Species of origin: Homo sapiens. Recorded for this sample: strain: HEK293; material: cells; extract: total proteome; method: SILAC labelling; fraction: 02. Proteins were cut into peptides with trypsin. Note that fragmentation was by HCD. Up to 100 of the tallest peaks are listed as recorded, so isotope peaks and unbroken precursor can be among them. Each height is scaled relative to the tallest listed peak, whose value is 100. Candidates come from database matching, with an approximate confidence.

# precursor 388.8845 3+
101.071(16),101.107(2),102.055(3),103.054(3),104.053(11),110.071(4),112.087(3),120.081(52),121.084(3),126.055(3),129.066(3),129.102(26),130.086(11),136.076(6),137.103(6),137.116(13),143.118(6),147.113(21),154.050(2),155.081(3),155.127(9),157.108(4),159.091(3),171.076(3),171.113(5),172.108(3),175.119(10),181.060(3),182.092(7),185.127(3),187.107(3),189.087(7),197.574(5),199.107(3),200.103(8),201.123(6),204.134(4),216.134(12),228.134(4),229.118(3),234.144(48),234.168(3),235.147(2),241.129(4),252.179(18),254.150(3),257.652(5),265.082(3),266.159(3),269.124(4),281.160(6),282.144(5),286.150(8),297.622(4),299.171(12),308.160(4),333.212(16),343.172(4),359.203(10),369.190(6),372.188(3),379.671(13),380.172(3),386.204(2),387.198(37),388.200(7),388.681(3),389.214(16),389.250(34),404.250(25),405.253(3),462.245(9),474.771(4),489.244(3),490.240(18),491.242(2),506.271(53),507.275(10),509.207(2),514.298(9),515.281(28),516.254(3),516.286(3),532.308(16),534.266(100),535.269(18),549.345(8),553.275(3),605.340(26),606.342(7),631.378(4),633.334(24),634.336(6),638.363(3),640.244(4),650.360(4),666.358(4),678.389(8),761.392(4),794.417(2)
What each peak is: 147.113 = y1 | 234.144 = y2 | 333.212 = y3 | 404.250 = y4 | 532.308 = y5 | 631.378 = y6 | 286.150 = b2 | 387.198 = b3 | 534.266 = b4 | 633.334 = b5 | 761.392 = b6 | 129.102 = y1-H2O | 130.086 = y1-NH3 | 216.134 = y2-H2O | 514.298 = y5-H2O | 515.281 = y5-NH3 | 257.652 = y5-H2O^2+ | 269.124 = b2-NH3 | 369.190 = b3-H2O | 516.254 = b4-H2O | 359.203 = a3 | 506.271 = a4 | 605.340 = a5 | 143.118 = internal AV-CO | 171.113 = internal AV | 172.108 = internal QA-CO | 187.107 = internal VS | 200.103 = internal QA | 228.134 = internal VQ | 299.171 = internal VQA | 386.204 = internal QAVS | 101.071 = imm(Q) | 101.107 = imm(K) | 102.055 = imm(E) | 112.087 = imm(R-NH3) | 120.081 = imm(F) | 121.084 = imm(F) 13C | 235.147 = y2 13C | 388.200 = b3 13C | 405.253 = y4 13C | 507.275 = a4 13C | 516.286 = y5-NH3 13C | 535.269 = b4 13C | 606.342 = a5 13C | 634.336 = b5 13C
Putative peptide: RETFVQAVSK
Probability correct: 99%
PTMs: none; Formula: C51H85N15O16; Precursor error: +1.5 ppm; Matched intensity: 67%; Precursor neutral mass: 1163.632 Da; Order not shown by the fragments: R1-E2